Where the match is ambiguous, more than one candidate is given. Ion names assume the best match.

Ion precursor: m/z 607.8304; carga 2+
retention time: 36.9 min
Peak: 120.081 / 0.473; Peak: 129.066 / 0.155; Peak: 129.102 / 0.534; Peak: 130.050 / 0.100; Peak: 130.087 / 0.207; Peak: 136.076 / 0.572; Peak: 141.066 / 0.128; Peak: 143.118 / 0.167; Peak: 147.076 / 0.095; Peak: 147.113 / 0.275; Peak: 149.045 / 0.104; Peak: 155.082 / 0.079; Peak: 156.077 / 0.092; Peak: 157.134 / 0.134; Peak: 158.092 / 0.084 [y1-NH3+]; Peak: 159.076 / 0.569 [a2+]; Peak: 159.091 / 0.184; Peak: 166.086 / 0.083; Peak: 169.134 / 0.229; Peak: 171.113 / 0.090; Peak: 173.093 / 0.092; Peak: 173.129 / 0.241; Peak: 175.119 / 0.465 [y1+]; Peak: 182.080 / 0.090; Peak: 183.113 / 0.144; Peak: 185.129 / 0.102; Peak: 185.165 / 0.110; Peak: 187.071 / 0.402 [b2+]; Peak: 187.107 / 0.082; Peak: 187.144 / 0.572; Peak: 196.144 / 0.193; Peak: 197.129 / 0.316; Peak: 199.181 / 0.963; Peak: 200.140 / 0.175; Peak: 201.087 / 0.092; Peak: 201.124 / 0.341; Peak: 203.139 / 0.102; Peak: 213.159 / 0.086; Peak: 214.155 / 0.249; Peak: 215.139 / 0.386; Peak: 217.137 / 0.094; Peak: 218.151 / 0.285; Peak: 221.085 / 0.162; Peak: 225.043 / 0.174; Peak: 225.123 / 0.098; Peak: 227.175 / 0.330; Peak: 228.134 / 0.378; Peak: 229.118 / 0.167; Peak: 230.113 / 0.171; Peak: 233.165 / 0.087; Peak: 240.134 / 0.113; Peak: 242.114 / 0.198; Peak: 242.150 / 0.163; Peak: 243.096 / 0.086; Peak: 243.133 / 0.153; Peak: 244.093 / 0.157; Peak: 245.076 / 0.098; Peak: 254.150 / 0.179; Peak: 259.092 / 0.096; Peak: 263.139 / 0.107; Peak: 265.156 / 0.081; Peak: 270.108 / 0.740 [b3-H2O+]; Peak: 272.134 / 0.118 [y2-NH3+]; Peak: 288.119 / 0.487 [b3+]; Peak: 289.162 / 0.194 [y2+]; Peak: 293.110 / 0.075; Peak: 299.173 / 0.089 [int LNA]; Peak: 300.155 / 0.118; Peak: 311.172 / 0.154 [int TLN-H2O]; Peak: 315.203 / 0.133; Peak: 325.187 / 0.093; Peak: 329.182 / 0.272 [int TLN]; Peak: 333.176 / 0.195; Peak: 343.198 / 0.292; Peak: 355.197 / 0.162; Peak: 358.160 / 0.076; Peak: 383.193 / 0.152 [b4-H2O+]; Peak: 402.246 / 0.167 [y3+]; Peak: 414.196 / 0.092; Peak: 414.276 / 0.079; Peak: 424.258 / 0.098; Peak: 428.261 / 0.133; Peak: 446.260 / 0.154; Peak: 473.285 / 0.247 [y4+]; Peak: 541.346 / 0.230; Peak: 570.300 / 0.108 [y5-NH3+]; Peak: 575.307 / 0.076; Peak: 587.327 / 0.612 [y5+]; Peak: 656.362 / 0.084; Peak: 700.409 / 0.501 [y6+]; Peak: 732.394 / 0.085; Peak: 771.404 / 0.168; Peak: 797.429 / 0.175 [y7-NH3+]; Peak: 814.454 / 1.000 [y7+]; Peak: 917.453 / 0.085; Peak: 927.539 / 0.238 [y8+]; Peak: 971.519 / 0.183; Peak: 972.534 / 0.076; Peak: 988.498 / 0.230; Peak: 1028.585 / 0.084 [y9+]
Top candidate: DATLNLNAINR [99%]
Theoretical neutral mass: 1213.6415 Da | Error: +3.9 ppm | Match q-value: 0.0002 | From protein: Fructose-bisphosphate aldolase B (Aldob, Q91Y97) | Observed mass: 1213.646 Da | Specificity: one end was not made by the enzyme | Order taken from the database: D1-A2

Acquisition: Sampled organism(s): Mus musculus. The study examines how loss of complex I subunit NDUFS4, in a mouse model of Leigh syndrome, affects complex I structure, assembly and function. This dataset gives label-free relative quantification of proteins in kidney mitochondrial membranes from wild-type and ndufs4 knockout littermates, with repeated injections of one sample per genotype. Protease used: trypsin. The spectra come from Q Exactive HF, and fragmentation was by HCD.